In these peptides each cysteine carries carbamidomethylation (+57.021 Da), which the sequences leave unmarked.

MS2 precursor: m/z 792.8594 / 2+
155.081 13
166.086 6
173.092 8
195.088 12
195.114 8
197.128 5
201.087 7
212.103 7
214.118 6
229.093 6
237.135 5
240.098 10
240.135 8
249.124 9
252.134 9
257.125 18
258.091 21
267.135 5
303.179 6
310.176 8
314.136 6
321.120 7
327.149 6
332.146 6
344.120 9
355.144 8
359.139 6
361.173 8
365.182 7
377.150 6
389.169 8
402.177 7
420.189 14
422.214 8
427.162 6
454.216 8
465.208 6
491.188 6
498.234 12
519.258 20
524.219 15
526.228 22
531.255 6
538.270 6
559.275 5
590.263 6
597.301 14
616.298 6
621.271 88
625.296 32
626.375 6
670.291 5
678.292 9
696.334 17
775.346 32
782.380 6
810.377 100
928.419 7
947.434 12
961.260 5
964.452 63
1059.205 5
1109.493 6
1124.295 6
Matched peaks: 166.086: y(1) +F | 267.135: y(2) +T | 427.162: y(3) +C | 524.219: y(4) +P | 621.271: y(5) +P | 678.292: y(6) +G | 775.346: y(7) +P | 195.088: b(2) +GH | 389.169: b(4) +GH | 526.228: b(5) +H | 625.296: b(6) +V | 696.334: b(7) +A | 810.377: b(8) +N | 454.216: b(9)(2+) +P | 964.452: b(10) +G | 531.255: b(11)(2+) +P | 249.124: y(2)-H2O | 590.263: y(11)-NH3(2+) | 361.173: a(4) | 498.234: a(5) | 597.301: a(6) | 782.380: a(8) | 155.081: PG internal | 195.114: PP internal | 212.103: NP internal | 237.135: HV internal | 252.134: PGP internal | 258.091: PC internal | 332.146: HGH internal | 355.144: PPC internal | 359.139: PCT internal | 422.214: HVAN internal
Suggested sequence: GHGHHVANPGPPCTF (prob. 0.99)
Mods: only the fixed ones
Monoisotopic mass: 1583.7052 Da
Error: -0.6 ppm
Matched intensity: 70%
Cleavages seen: 12 of 14
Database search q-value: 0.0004
Source protein: Deltamethrin resistance protein prag01 domain-containing protein (CELE_F23H11.5, O01917)
Residues: 21-35
Organism: Caenorhabditis elegans
Neutral mass: 1583.704 Da
Order not shown by the fragments: G1-H2, G3-H4

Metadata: Sample organism: Caenorhabditis elegans. Experimental condition: strain: syp-4::ha(ie29); gfp::cosa-1(meIs8); genotype: HA-tagged SYP-4, GFP-tagged COSA-1; material: meiotic nuclei from germline; time: young adult (48 hours after L1); medium: peptone-enriched nematode growth medium with E. coli OP50; treatment: bait: anti-HA antibody (SYP-4::HA); extract: anti-HA immunoprecipitation, in-gel digestion. Enzyme: chymotrypsin.